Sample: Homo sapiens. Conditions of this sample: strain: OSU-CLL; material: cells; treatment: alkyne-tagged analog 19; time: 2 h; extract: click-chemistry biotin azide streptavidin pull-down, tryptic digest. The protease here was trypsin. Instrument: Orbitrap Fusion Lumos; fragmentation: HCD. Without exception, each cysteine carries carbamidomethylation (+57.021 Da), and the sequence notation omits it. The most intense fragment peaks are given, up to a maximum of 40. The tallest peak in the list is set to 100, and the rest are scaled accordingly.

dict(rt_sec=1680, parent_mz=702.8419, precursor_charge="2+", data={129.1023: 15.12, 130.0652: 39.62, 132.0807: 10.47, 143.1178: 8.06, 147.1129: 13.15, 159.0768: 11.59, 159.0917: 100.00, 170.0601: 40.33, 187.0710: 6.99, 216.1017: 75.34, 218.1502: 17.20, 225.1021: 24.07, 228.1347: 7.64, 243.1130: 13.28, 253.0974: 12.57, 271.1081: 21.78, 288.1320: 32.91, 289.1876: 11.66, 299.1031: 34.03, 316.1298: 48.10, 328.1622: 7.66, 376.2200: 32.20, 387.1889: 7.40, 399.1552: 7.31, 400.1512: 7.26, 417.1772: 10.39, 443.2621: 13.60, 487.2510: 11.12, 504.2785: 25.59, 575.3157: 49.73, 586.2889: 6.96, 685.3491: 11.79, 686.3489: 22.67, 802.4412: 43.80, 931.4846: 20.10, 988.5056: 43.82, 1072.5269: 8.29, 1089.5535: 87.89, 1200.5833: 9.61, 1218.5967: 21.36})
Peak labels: 129.1023 y1-H2O+; 147.1129 y1+; 159.0768 int(TG); 159.0917 immonium W; 187.0710 int(GE); 218.1502 y2+; 228.1347 int(VQ); 288.1320 a2+; 289.1876 y3+; 316.1298 b2+; 328.1622 int(QAQ); 376.2200 y4+; 387.1889 int(TGEV); 417.1772 b3+; 487.2510 y5-NH3+; 504.2785 y5+; 575.3157 y6+; 686.3489 y7-NH3+; 802.4412 y8+; 931.4846 y9+; 988.5056 y10+; 1072.5269 y11-NH3+; 1089.5535 y11+; 1200.5833 y12-H2O+; 1218.5967 y12+
Best match: WETGEVQAQSAAK (0.99)
Molecular formula: C60H93N17O22; Calculated mass: 1403.6681 Da; Error: +0.8 ppm; Explained intensity: 67%; Bond coverage: 11 of 12; Stretches of unproven order: V6-Q7